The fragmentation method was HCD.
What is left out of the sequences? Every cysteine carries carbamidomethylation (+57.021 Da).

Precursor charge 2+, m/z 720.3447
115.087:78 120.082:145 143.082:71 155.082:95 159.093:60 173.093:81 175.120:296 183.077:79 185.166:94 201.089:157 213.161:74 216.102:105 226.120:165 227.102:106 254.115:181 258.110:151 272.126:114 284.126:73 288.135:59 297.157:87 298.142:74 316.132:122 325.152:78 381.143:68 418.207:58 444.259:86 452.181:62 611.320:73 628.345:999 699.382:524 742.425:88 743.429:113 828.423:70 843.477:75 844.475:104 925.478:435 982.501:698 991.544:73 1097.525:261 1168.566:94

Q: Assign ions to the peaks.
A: 115.087 -> internal-AA-CO | 143.082 -> internal-AA | 155.082 -> internal-GP | 173.093 -> a2 | 175.120 -> y1 | 183.077 -> b2-H2O | 201.089 -> b2 | 227.102 -> internal-PE | 254.115 -> b3-H2O | 258.110 -> internal-AAD | 272.126 -> b3 | 284.126 -> internal-GPE | 298.142 -> internal-PEA | 325.152 -> b4-H2O | 418.207 -> y3 | 611.320 -> y5-NH3 | 628.345 -> y5 | 699.382 -> y6 | 828.423 -> y7 | 925.478 -> y8 | 982.501 -> y9 | 1097.525 -> y10 | 1168.566 -> y11

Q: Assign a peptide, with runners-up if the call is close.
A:
1) EAAADGPEAPLQDR	0.99

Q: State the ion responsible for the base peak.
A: Peak m/z 628.345 -> y5: the last 5 residues (PLQDR), charge 1+.

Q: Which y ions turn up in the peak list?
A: y1, y3, y5, y6, y7, y8, y9, y10 and y11.

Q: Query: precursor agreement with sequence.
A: The error is +4.2 ppm relative to the theoretical m/z of 720.3417.

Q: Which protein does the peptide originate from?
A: Archaemetzincin-1 (AMZ1, Q400G9), residues 228 to 241.